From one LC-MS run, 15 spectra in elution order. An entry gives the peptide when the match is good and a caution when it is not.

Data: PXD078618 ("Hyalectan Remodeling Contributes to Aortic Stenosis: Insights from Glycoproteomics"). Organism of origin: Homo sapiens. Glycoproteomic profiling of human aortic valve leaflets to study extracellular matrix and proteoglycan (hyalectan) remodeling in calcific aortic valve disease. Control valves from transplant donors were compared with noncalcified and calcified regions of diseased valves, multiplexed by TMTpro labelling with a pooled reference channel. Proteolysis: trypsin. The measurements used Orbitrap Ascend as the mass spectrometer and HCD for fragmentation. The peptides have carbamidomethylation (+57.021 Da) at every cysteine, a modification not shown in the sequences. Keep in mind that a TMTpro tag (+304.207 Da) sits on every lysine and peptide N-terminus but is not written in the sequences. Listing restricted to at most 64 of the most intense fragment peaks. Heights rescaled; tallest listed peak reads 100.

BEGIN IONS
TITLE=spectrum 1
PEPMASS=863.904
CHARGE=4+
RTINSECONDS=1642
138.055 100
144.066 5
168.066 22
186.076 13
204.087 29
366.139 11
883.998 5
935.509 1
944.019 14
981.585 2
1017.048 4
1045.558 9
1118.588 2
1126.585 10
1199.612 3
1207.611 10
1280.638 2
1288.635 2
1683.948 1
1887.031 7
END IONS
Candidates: no reliable match

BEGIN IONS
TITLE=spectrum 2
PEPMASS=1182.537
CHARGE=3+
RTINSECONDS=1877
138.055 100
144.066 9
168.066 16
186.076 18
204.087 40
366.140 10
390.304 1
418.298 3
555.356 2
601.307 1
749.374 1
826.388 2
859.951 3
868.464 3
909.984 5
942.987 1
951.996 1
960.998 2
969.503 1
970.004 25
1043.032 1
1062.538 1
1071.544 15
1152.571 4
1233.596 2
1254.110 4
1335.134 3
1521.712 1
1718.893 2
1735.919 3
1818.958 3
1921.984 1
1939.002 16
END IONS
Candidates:
#1 IHQN[+1809.6661]ITYQVCR (prob. 0.90)
Matched intensity: 89%
Bond coverage: 3 of 10
Source protein: Nidogen-2 (NID2, Q14112)
Fragment annotation: oxonium HexNAc fragment 138.055, oxonium HexNAc fragment 144.066, oxonium HexNAc-2H2O 168.066, oxonium HexNAc-H2O 186.076, oxonium HexNAc 204.087, oxonium HexHexNAc 366.140, a(1) 390.304, b(1) 418.298, b(2) 555.356, y(6) 826.388, Y0^2+ 868.464, Y1^2+ 970.004, Y1+Fuc^2+ 1043.032, Y2^2+ 1071.544, Y3^2+ 1152.571, Y4^2+ 1233.596, Y0 1735.919, Y1 1939.002

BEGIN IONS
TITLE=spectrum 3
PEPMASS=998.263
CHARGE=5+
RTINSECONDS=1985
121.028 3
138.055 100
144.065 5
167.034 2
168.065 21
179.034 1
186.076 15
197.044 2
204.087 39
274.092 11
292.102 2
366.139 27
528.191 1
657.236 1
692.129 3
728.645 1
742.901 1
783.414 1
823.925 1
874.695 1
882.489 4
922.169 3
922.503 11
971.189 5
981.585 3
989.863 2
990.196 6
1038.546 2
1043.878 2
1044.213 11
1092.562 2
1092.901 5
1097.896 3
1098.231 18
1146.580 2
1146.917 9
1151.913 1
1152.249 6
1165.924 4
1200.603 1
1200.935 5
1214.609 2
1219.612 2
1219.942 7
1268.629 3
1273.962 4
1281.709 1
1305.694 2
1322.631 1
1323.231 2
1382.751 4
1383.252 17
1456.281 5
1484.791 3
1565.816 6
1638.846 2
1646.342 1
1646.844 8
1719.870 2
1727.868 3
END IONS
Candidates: unassigned

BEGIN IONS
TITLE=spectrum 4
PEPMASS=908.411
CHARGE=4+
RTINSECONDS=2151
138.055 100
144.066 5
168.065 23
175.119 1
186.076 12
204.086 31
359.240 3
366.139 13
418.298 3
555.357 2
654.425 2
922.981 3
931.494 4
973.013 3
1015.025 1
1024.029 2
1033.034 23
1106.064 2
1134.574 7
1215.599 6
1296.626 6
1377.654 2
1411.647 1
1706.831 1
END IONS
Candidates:
#1 LHVGNYN[+1768.6395]GTAGDALR (prob. 0.90)
Matched intensity: 96%
Bond coverage: 5 of 14
Source protein: Fibroleukin (FGL2, Q14314)
Fragment annotation: oxonium HexNAc fragment 138.055, oxonium HexNAc fragment 144.066, oxonium HexNAc-2H2O 168.065, y(1) 175.119, oxonium HexNAc-H2O 186.076, oxonium HexNAc 204.086, y(3) 359.240, oxonium HexHexNAc 366.139, b(1) 418.298, b(2) 555.357, b(3) 654.425, Y0^2+ 931.494, Y1^2+ 1033.034, Y1+Fuc^2+ 1106.064, Y2^2+ 1134.574, Y3^2+ 1215.599, Y4^2+ 1296.626, Y5^2+ 1377.654

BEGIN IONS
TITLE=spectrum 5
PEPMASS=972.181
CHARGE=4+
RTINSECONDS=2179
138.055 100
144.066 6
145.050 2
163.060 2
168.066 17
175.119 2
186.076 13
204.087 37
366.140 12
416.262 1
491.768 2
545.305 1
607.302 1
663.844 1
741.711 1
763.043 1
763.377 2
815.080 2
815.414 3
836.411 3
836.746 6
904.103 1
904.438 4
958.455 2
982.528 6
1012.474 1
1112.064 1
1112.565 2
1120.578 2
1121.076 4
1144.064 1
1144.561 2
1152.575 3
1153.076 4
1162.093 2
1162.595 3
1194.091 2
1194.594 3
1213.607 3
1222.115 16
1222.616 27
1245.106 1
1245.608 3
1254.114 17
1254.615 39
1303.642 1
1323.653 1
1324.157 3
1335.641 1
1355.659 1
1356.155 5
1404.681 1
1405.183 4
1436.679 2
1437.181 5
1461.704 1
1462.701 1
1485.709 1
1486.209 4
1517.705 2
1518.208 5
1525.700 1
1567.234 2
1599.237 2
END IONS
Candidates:
#1 RGTFTDCALAN[+1581.5551]M[+15.9949]TEQIR (prob. 0.90)
Matched intensity: 71%
Bond coverage: 7 of 16
Source protein: Collagen alpha-2(VI) chain (COL6A2, P12110)
Fragment annotation: oxonium HexNAc fragment 138.055, oxonium HexNAc fragment 144.066, oxonium HexNAc-2H2O 168.066, y(1) 175.119, oxonium HexNAc-H2O 186.076, oxonium HexNAc 204.087, oxonium HexHexNAc 366.140, y(3) 416.262, b(6)^2+ 491.768, y(4) 545.305, b(8)^2+ 607.302, b(9)^2+ 663.844, Y1^3+ 836.411, Y1^3+ 13C 836.746, Y2^3+ 904.103, b(6) 982.528, Y0^2+ 1152.575, Y0^2+ 13C 1153.076, y(10) 1162.595, b(8) 1213.607, Y1^2+ 1254.114, Y1^2+ 13C 1254.615, Y2^2+ 1355.659, Y3^2+ 1436.679, Y3^2+ 13C 1437.181, Y4^2+ 1517.705, Y4^2+ 13C 1518.208

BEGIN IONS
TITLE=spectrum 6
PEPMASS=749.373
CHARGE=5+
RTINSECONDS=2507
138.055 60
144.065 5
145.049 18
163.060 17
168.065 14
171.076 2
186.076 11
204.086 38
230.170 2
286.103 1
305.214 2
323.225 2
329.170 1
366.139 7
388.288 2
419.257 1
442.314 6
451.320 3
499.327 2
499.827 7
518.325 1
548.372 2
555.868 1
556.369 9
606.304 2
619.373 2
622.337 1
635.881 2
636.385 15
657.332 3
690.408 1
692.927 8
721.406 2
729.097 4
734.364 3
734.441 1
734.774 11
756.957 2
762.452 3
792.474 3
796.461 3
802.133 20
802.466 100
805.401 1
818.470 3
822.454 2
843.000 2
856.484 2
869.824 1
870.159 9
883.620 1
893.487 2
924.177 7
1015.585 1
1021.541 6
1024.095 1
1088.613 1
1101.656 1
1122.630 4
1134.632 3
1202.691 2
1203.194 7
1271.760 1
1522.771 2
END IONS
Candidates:
#1 N[+1540.5285]VTAQICIDKK (prob. 0.90)
Matched intensity: 73%
Bond coverage: 10 of 10
Source protein: Collagen alpha-1(VI) chain (COL6A1, P12109)
Fragment annotation: oxonium HexNAc fragment 138.055, oxonium HexNAc fragment 144.065, oxonium HexNAc-2H2O 168.065, oxonium HexNAc-H2O 186.076, oxonium HexNAc 204.086, whole tag 305.214, oxonium HexHexNAc 366.139, b(1) 419.257, y(2)^2+ 442.314, y(1) 451.320, y(3)^2+ 499.827, b(2) 518.325, y(4)^2+ 556.369, b(3) 619.373, y(5)^2+ 636.385, b(4) 690.408, y(6)^2+ 692.927, Y0^3+ 734.774, y(7)^2+ 756.957, y(8)^2+ 792.474, Y1^3+ 802.466, b(5) 818.470, y(9)^2+ 843.000, Y2^3+ 870.159, y(2) 883.620, Y3^3+ 924.177, Y0^2+ 1101.656, Y1^2+ 1203.194, y(5) 1271.760

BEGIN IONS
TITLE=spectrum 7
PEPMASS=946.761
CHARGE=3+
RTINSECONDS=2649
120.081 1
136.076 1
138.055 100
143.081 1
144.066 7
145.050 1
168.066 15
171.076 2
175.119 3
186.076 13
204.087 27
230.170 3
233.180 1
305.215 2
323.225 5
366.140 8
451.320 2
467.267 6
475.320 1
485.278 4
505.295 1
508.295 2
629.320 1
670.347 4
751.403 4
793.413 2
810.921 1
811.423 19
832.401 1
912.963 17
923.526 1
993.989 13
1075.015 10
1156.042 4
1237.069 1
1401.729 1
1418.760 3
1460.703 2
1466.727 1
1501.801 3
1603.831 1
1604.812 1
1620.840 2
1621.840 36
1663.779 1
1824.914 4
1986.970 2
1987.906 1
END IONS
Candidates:
#1 AEFN[+1419.5022]LTTYR (prob. 0.90)
Matched intensity: 83%
Bond coverage: 2 of 8
Source protein: Collagen alpha-6(VI) chain (COL6A6, A6NMZ7)
Fragment annotation: Imm-F 120.081, Imm-Y 136.076, oxonium HexNAc fragment 138.055, oxonium HexNAc fragment 144.066, oxonium HexNAc-2H2O 168.066, y(1) 175.119, oxonium HexNAc-H2O 186.076, oxonium HexNAc 204.087, whole tag 305.215, oxonium HexHexNAc 366.140, b(2) 505.295, Y1^2+ 811.423, Y2^2+ 912.963, Y3^2+ 993.989, Y4^2+ 1075.015, Y5^2+ 1156.042, Y0 1418.760, Y1 1621.840, Y2 1824.914, Y3 1986.970

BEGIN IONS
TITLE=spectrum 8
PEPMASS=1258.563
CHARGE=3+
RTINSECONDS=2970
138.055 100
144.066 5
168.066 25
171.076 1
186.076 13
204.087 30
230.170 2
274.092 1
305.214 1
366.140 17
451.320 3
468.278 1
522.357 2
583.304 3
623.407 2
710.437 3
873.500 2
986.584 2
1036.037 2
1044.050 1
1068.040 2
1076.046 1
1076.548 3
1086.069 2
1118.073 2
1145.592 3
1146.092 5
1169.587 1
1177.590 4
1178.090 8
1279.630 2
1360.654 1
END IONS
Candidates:
#1 YDFN[+1622.5816]SSM[+15.9949]LYSTAK (prob. 0.90)
Matched intensity: 90%
Bond coverage: 8 of 12
Source protein: Apolipoprotein B-100 (APOB, P04114)
Fragment annotation: oxonium HexNAc fragment 138.055, oxonium HexNAc fragment 144.066, oxonium HexNAc-2H2O 168.066, oxonium HexNAc-H2O 186.076, oxonium HexNAc 204.087, whole tag 305.214, oxonium HexHexNAc 366.140, y(1) 451.320, b(1) 468.278, y(2) 522.357, b(2) 583.304, y(3) 623.407, y(4) 710.437, y(5) 873.500, y(6) 986.584, Y0^2+ 1076.046, Y0^2+ 13C 1076.548, Y1^2+ 1177.590, Y1^2+ 13C 1178.090

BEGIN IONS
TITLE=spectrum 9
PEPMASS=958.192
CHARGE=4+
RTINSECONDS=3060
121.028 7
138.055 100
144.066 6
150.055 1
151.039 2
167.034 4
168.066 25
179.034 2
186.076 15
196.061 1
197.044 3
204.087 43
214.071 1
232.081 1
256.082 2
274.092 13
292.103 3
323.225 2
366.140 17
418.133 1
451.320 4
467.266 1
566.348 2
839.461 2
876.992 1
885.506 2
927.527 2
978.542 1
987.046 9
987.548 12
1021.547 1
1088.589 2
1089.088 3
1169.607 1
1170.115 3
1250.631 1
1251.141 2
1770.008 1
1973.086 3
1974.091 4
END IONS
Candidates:
#1 NVTAQICIDK, glycosylated (about 2060 Da of glycan, composition uncertain) (prob. 0.90)
Fragment annotation: oxonium HexNAc fragment 138.055, oxonium HexNAc fragment 144.066, oxonium HexNAc-2H2O 168.066, oxonium HexNAc-H2O 186.076, oxonium HexNAc 204.087, oxonium NeuAc-H2O 274.092, oxonium NeuAc 292.103, oxonium HexHexNAc 366.140, y(1) 451.320, y(2) 566.348, y(4) 839.461, Y0^2+ 885.506, Y1^2+ 987.046, Y1^2+ 13C 987.548, Y2^2+ 1088.589, Y2^2+ 13C 1089.088, Y3^2+ 1169.607, Y3^2+ 13C 1170.115, Y4^2+ 1250.631, Y4^2+ 13C 1251.141, Y0 1770.008, Y1 1973.086, Y1 13C 1974.091

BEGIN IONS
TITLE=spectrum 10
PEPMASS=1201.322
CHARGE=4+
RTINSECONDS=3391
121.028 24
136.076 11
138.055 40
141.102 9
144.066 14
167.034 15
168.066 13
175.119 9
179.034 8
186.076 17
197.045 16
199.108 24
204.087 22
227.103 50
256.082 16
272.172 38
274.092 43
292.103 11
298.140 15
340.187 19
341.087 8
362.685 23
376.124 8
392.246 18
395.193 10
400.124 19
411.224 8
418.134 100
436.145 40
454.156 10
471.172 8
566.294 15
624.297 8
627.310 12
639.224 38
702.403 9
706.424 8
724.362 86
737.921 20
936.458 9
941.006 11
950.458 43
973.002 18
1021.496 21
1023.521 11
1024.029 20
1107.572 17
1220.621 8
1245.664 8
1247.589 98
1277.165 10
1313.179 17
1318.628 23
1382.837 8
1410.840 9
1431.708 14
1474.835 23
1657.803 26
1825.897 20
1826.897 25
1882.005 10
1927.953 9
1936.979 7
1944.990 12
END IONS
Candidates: none found

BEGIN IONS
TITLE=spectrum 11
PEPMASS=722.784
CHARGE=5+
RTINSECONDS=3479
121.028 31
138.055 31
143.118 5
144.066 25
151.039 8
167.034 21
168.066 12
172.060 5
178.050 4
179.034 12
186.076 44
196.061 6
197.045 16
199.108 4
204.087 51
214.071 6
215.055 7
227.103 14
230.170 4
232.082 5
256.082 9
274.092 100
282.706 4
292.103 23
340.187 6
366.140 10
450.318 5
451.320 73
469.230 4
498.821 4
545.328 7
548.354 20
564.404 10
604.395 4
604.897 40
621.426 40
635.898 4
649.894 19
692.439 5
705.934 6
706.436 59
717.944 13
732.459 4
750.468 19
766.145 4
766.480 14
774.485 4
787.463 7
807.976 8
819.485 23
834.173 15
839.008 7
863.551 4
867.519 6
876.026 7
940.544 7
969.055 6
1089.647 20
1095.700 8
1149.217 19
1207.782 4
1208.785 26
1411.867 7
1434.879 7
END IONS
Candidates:
#1 KSATVIPEIEGIK plus O-linked sugar of composition HexNAc2Hex2NeuAc2 (+1312.455 Da), site not determined (prob. 0.90)
Fragment annotation: oxonium HexNAc fragment 138.055, oxonium HexNAc fragment 144.066, oxonium HexNAc-2H2O 168.066, oxonium HexNAc-H2O 186.076, int(PE-CO) 199.108, oxonium HexNAc 204.087, int(PE) 227.103, oxonium NeuAc-H2O 274.092, y(2)^2+ 282.706, oxonium NeuAc 292.103, int(IPE) 340.187, oxonium HexHexNAc 366.140, y(1) 451.320, int(PEIE) 469.230, b(4)^2+ 498.821, y(7)^2+ 545.328, b(5)^2+ 548.354, y(2) 564.404, y(3)-NH3 604.395, b(6)^2+ 604.897, y(3) 621.426, b(8)^2+ 717.944, y(4)-H2O 732.459, y(4) 750.468, Y0^3+ 766.480, b(9)^2+ 774.485, Y1^3+ 834.173, b(10)^2+ 839.008, y(5) 863.551, b(11)^2+ 867.519, y(7) 1089.647, b(5) 1095.700, Y0^2+ 1149.217, b(6) 1208.785, b(8) 1434.879

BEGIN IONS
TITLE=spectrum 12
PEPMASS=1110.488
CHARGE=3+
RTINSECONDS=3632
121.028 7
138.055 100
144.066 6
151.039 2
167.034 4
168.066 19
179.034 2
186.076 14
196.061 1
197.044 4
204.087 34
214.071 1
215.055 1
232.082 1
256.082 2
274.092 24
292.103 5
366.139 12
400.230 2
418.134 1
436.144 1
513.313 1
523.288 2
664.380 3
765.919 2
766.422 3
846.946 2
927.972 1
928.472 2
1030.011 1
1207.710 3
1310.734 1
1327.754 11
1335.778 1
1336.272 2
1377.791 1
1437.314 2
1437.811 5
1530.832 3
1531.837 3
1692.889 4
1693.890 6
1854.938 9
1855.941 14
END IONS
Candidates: unassigned

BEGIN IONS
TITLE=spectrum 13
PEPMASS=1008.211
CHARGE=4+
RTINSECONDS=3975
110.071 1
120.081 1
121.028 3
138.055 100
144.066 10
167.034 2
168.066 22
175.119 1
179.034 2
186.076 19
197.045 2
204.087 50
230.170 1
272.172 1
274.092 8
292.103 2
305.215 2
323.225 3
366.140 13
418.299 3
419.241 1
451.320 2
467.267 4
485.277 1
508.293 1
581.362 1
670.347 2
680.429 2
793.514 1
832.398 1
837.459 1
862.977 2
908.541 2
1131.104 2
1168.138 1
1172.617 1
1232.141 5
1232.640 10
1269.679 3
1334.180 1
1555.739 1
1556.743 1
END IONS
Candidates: no peptide assigned

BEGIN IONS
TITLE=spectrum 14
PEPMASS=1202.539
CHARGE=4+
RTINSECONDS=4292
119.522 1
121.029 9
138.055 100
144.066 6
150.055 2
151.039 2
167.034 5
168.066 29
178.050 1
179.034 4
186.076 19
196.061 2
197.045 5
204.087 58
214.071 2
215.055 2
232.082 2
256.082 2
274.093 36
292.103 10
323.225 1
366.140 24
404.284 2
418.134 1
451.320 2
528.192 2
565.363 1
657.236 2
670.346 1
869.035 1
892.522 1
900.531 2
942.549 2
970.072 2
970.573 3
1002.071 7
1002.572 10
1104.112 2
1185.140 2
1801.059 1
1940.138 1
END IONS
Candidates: no peptide assigned

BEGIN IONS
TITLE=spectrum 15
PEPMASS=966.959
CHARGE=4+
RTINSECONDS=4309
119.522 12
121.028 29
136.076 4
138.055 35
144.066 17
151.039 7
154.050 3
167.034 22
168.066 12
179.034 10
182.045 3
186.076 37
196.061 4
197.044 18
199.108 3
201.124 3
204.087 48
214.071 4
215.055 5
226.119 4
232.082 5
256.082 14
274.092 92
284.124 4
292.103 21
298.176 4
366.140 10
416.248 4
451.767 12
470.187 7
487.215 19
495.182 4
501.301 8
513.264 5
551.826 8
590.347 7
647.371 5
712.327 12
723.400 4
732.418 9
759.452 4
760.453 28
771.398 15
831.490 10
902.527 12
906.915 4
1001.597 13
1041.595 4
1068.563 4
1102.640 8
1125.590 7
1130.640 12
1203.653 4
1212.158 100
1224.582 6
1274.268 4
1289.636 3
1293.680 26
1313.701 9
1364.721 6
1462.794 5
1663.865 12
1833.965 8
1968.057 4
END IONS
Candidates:
#1 GLDGLPTTAPAGPSLPIQEER with O-linked sugar of composition HexNAc2Hex1NeuAc3 (+1441.498 Da); the site is not settled (prob. 0.90)
Fragment annotation: oxonium HexNAc fragment 138.055, oxonium HexNAc fragment 144.066, oxonium HexNAc-2H2O 168.066, oxonium HexNAc-H2O 186.076, int(PT) 199.108, int(SL) 201.124, oxonium HexNAc 204.087, int(PAG) 226.119, oxonium NeuAc-H2O 274.092, oxonium NeuAc 292.103, int(PSL) 298.176, oxonium HexHexNAc 366.140, b(3) 590.347, b(4) 647.371, b(5) 760.453, y(6) 771.398, b(8)-H2O 1041.595, y(9) 1068.563, a(9) 1102.640, y(10) 1125.590, b(9) 1130.640, Y0^2+ 1212.158, y(12) 1293.680, Y1^2+ 1313.701, y(13) 1364.721, y(16) 1663.865, y(18) 1833.965